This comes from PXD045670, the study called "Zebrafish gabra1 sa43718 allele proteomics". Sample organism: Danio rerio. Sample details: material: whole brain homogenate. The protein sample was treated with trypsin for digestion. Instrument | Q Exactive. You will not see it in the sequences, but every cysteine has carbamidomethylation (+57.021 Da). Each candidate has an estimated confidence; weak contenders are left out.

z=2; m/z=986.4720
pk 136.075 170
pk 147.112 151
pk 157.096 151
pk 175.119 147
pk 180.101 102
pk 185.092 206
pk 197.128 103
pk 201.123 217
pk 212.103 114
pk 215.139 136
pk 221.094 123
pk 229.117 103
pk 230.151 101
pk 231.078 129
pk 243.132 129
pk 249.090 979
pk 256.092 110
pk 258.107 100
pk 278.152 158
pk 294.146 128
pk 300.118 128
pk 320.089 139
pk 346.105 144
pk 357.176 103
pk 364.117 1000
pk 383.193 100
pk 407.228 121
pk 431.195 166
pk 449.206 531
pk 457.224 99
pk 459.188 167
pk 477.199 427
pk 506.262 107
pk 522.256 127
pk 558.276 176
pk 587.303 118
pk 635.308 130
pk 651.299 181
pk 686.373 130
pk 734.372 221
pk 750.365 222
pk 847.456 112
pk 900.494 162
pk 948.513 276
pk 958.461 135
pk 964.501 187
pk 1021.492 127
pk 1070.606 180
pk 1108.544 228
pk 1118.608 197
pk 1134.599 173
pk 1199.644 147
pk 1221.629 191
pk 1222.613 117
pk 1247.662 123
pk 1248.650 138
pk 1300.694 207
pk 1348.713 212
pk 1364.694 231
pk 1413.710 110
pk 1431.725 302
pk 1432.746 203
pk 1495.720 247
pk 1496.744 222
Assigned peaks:
- 147.112: y1 +K
- 294.146: y2 +M[+15.9949]
- 407.228: y3 +I
- 522.256: y4 +D
- 651.299: y5 +E
- 750.365: y6 +V
- 964.501: y8 +TI
- 1134.599: y10 +GI
- 1364.694: y12 +TE
- 1495.720: y13 +M
- 249.090: b2 +M[+15.9949]T
- 364.117: b3 +D
- 477.199: b4 +I
- 587.303: y5-64
- 900.494: y8-64
- 1070.606: y10-64
- 1199.644: y11-64
- 1300.694: y12-64
- 1431.725: y13-64
- 185.092: b2-64
- 231.078: b2-18
- 300.118: b3-64
- 346.105: b3-18
- 459.188: b4-18
- 221.094: a2
- 449.206: a4
- 457.224: int IVED
Candidate sequences:
- M[+15.9949]TDIMTEGITIVEDIM[+15.9949]K, likely
- M[+15.9949]TDIM[+15.9949]TEGITIVEDIMK, long shot
Source protein: Syntaxin-binding protein 1 (stxbp1a, A0A0R4IQM9) | Observed mass: 1970.929 Da